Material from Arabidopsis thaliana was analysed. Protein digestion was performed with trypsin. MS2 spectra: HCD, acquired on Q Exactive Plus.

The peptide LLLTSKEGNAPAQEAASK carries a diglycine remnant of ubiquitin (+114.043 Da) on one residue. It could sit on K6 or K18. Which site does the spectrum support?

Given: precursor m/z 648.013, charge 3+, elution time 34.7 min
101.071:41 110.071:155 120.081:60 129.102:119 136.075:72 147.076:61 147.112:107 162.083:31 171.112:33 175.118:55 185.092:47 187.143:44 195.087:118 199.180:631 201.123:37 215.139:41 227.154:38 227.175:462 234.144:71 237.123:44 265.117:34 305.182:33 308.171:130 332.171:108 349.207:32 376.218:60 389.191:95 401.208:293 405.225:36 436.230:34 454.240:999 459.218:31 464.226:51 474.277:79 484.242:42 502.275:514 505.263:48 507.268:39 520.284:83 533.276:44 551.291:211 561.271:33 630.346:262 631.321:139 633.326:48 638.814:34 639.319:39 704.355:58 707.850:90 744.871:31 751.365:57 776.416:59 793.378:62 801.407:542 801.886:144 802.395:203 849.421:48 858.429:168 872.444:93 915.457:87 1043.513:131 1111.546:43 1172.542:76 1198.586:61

The modification is located at K6, i.e. LLLTSK(gg)EGNAPAQEAASK. y(1) at 147.112, y(8) at 801.407 and y(11) at 1043.513 will fit K6 but will not fit K18.

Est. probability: 0.99
Fragment ions: 101.071 imm(Q); 129.102 y(1)-H2O; 147.112 y(1); 187.143 internal LT-CO; 199.180 a(2); 215.139 internal LT; 227.175 b(2); 234.144 y(2); 305.182 y(3); 376.218 y(4); 401.208 y(8)++; 459.218 internal SK(gg)E; 505.263 y(5); 633.326 y(6); 704.355 y(7); 707.850 y(13)++; 751.365 y(14)++; 793.378 y(15)-NH3++; 801.407 y(8); 801.886 y(15)++; 802.395 y(15)++ iso1; 849.421 y(16)-H2O++; 858.429 y(16)++; 872.444 y(9); 1043.513 y(11); 1172.542 y(12)